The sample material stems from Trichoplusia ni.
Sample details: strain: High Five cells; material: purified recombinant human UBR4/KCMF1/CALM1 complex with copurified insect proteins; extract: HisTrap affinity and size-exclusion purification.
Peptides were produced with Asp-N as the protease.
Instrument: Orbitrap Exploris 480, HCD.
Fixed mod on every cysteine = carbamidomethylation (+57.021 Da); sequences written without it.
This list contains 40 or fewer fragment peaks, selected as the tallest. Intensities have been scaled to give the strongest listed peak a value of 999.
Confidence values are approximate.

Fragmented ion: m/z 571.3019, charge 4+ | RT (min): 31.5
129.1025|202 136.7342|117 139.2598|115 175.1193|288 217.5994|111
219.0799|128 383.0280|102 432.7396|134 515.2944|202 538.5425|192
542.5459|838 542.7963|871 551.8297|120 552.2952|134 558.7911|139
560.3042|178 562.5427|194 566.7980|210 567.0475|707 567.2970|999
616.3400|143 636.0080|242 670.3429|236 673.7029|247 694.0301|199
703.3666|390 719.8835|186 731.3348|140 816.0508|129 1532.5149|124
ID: DMIRTARVTNRQHSTSPGVR (confidence 0.90)
Modifications: none
Monoisotopic mass: 2281.1822 Da
Explained intensity: 65%
Cleavages seen: 7 of 19
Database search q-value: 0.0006
Organism: Trichoplusia ni
Precursor neutral mass: 2281.178 Da
Interpreted peaks:
y1: 175.1193
a2: 219.0799
y5: 515.2944
y19^4+: 542.5459
y19^4+ isotope: 542.7963
precursor-H2O^4+: 566.7980
precursor-NH3^4+: 567.0475
precursor-NH3^4+ isotope: 567.2970
y6: 616.3400
y12^2+: 670.3429
y7: 703.3666
y13^2+: 719.8835